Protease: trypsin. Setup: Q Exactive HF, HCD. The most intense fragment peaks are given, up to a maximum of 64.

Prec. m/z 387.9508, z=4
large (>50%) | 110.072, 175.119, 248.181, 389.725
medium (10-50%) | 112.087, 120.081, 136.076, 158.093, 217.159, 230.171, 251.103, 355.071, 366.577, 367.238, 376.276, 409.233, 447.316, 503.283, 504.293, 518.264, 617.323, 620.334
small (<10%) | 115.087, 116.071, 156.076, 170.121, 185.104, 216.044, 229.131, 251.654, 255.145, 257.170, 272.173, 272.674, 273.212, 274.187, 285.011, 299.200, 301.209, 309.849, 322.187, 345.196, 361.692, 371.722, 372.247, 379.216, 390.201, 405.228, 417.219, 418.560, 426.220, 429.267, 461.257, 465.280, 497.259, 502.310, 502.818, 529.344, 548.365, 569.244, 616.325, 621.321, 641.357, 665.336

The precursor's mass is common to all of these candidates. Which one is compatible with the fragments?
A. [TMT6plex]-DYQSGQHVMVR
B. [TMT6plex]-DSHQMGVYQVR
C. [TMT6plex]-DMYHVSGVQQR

A

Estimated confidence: high, 99%
Peak assignments: 110.072 (imm(H)), 112.087 (imm(R-NH3)), 136.076 (imm(Y)), 158.093 (y1-NH3), 175.119 (y1), 230.171 (intact tag), 274.187 (y2), 345.196 (b1), 405.228 (y3), 504.293 (y4), 641.357 (y5)